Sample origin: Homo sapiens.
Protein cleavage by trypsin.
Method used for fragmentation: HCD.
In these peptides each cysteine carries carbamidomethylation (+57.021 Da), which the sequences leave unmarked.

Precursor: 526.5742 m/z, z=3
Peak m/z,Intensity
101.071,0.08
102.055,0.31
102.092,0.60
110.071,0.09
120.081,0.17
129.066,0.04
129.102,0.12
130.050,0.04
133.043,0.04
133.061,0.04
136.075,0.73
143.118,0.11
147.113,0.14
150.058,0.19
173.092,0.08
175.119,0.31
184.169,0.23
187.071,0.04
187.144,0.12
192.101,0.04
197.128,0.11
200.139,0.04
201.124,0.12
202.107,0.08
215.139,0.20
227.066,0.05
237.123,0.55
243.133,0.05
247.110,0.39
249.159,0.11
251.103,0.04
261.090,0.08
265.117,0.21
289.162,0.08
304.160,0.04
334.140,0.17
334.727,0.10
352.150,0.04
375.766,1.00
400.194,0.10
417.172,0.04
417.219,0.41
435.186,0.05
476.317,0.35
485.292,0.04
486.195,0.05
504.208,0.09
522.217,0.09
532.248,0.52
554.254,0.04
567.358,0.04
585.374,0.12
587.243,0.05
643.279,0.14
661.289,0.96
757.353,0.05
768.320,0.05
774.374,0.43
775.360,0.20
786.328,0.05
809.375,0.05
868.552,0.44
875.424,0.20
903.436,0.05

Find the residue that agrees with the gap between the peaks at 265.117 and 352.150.
Observed 87.033, residue mass 87.032, matched to serine (S).

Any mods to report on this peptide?
No, nothing to report.

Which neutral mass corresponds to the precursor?
A neutral mass of 1576.701 Da follows from (m/z − 1.00728) × 3.

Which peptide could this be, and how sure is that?
1) TYSTSYTLEDQNR 99%

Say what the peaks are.
175.12: y1 +R
289.16: y2 +N
417.22: y3 +Q
532.25: y4 +D
661.29: y5 +E
774.37: y6 +L
875.42: y7 +T
265.12: b2 +TY
352.15: b3 +S
400.19: y3-NH3
643.28: y5-H2O
757.35: y6-NH3
554.25: y9-H2O++
247.11: b2-H2O
334.14: b3-H2O
435.19: b4-H2O
522.22: b5-H2O
786.33: b7-H2O
237.12: a2
187.14: TL-CO internal
197.13: TL-H2O internal
215.14: TL internal
243.13: LE internal
251.10: YS internal
101.07: immonium Q
102.06: immonium E
136.08: immonium Y

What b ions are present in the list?
b2 and b3.

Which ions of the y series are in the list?
y1, y2, y3, y4, y5, y6 and y7.

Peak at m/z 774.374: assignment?
m/z 774.374 is identified as y6, representing the last 6 residues (LEDQNR), charge 1+.